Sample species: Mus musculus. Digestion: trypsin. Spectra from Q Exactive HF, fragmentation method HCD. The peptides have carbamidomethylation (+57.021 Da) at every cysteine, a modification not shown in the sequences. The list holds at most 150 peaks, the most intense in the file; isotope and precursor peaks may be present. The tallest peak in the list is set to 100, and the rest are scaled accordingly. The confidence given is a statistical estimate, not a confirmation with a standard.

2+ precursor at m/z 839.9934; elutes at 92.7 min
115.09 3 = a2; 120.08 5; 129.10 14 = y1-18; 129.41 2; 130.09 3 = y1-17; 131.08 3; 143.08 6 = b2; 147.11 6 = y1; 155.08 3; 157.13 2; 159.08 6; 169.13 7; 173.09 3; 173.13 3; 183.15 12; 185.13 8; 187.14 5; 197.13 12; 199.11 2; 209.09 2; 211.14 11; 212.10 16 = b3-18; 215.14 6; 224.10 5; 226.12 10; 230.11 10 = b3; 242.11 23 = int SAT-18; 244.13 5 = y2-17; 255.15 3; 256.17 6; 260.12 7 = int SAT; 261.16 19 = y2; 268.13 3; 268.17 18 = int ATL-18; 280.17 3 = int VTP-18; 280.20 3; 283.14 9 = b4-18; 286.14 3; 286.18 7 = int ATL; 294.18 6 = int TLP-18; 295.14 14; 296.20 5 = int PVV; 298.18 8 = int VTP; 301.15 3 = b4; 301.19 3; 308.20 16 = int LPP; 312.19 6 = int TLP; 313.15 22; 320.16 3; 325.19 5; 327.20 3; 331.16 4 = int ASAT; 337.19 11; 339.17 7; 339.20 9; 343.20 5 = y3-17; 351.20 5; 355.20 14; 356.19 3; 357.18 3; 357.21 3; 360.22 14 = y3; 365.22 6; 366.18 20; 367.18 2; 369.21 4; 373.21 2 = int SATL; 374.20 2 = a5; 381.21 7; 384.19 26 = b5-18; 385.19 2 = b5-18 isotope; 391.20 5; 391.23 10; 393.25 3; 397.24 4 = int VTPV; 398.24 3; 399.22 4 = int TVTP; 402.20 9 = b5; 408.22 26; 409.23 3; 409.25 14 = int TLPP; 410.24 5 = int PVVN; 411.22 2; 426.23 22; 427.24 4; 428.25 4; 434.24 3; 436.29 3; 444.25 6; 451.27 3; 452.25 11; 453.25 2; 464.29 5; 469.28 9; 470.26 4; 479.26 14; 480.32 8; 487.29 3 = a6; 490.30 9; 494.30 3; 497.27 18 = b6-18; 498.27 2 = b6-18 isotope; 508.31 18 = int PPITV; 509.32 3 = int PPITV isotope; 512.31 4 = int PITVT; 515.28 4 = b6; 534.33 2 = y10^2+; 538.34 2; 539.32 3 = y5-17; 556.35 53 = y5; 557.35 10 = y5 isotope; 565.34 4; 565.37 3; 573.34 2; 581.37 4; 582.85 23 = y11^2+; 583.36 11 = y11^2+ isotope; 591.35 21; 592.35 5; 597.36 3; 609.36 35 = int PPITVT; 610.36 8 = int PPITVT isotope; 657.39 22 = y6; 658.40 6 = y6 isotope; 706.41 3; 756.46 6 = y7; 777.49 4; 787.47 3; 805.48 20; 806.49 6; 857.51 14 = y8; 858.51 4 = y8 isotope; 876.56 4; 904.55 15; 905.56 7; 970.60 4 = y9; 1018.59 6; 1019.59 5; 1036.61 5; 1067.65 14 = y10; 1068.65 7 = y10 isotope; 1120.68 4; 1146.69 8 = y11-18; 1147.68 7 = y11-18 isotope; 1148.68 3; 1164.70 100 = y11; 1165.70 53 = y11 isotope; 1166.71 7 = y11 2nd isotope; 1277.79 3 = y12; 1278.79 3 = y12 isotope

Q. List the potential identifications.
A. AASATLPPITVTPVVNK
ID confidence: 99%

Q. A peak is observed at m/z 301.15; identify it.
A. The signal at m/z 301.15 is annotated b4: the first 4 residues (AASA), charge 1+.

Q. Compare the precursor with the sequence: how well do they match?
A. Calculated m/z: 839.9905; error: +3.4 ppm.

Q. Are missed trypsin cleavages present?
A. None present.

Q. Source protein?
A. Calcium-activated chloride channel regulator 1 (Clca1, Q9D7Z6), residues 584 to 600.